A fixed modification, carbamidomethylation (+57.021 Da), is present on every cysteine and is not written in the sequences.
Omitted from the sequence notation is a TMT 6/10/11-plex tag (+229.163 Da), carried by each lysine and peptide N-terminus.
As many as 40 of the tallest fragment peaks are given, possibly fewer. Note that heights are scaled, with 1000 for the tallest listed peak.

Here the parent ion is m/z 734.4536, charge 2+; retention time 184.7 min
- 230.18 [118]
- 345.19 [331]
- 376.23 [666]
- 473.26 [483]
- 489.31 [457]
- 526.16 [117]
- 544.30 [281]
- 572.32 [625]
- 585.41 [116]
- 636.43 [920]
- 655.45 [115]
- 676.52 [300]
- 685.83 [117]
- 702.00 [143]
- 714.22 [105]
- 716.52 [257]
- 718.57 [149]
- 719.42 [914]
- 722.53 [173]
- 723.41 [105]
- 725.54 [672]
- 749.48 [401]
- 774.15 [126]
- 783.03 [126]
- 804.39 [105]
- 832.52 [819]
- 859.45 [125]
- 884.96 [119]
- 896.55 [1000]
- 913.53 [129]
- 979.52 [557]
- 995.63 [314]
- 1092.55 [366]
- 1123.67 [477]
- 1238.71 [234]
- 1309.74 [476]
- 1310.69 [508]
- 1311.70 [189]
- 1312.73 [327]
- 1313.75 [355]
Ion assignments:
376.23	y1 +K
489.31	y2 +L
636.43	y3 +F
749.48	y4 +I
896.55	y5 +F
995.63	y6 +V
1123.67	y7 +Q
345.19	b1 +D
473.26	b2 +Q
572.32	b3 +V
719.42	b4 +F
832.52	b5 +I
979.52	b6 +F
1092.55	b7 +L
544.30	a3
725.54	prec-H2O++
Potential peptides:
1. DQVFIFLK, 99%
Mods: only the fixed ones | Elemental formula: C66[13C]8H116N12[15N]2O16 | Calculated mass: 1466.8903 Da | Error: +1.6 ppm | Explained intensity: 67% | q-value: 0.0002 | Observed mass: 1466.893 Da | Order taken from the database: none

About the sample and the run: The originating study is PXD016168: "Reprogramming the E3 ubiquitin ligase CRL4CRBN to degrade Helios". The sample comes from Homo sapiens. Conditions of this sample: run type: fraction series; strain: Jurkat; material: cells; health: T-cell acute lymphoblastic leukemia cell line; time: 4 hours; tmt channels: vehicle (DMSO) x3, ALV1 1 µM, ALV2 1 µM; fraction: 1. Digestion was done with trypsin. Measured on Orbitrap Fusion Lumos (CID). Low-resolution MS/MS; allow 0.5 m/z on fragment masses.